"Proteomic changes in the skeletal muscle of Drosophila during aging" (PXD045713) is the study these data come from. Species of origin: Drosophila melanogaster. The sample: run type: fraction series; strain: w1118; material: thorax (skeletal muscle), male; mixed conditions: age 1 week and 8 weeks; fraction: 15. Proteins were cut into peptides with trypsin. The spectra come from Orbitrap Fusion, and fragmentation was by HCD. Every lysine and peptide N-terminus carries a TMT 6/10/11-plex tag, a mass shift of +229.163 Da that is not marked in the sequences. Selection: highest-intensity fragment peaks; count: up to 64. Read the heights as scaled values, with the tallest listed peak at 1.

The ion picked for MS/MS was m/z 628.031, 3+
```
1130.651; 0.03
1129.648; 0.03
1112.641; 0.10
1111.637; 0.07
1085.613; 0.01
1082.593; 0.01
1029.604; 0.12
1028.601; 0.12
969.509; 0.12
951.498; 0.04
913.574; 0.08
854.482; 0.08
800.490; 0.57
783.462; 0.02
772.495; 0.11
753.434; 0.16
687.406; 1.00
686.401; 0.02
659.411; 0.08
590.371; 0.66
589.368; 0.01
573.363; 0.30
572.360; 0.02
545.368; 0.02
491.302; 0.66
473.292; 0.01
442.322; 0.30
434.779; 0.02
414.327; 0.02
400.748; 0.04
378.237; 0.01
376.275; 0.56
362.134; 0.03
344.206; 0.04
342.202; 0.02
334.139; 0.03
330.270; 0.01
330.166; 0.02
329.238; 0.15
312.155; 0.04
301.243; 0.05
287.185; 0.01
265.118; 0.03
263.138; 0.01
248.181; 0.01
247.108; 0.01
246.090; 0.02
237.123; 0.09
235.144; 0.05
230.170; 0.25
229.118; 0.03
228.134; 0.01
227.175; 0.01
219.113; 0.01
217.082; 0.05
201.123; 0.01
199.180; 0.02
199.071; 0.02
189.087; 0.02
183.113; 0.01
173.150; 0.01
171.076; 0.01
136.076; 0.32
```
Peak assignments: 376.275 [y1] | 491.302 [y2] | 590.371 [y3] | 753.434 [y4] | 854.482 [y5] | 969.509 [y6] | 1082.593 [y7] | 329.238 [b1] | 442.322 [b2] | 573.363 [b3] | 687.406 [b4] | 800.490 [b5] | 913.574 [b6] | 1028.601 [b7] | 1129.648 [b8] | 473.292 [y2-H2O] | 572.360 [y3-H2O] | 951.498 [y6-H2O] | 783.462 [b5-NH3] | 1111.637 [b8-H2O] | 301.243 [a1] | 414.327 [a2] | 545.368 [a3] | 659.411 [a4] | 772.495 [a5] | 189.087 [DT-CO internal] | 199.071 [DT-H2O internal] | 199.180 [LL-CO internal] | 201.123 [LD-CO internal] | 217.082 [DT internal] | 227.175 [LL internal] | 228.134 [NL internal] | 229.118 [LD internal] | 235.144 [YV-CO internal] | 237.123 [TY-CO internal] | 246.090 [MN internal] | 247.108 [TY-H2O internal] | 263.138 [YV internal] | 265.118 [TY internal] | 312.155 [LDT-H2O internal] | 330.166 [LDT internal] | 342.202 [LLD internal] | 136.076 [Y immonium] | 230.170 [whole tag] | 1029.604 [b7 M+1] | 1112.641 [b8-H2O M+1] | 1130.651 [b8 M+1]
Possible sequences:
#1 VLMNLLDTYVDK - 99%
PTMs: only the fixed ones
Elemental formula: C80[13C]8H146N16[15N]2O24S
Calculated monoisotopic mass: 1881.0687 Da
Intensity explained: 96%
Bonds covered: 11 of 11
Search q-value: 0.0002
Measured neutral mass: 1881.071 Da
Stretches of unproven order: none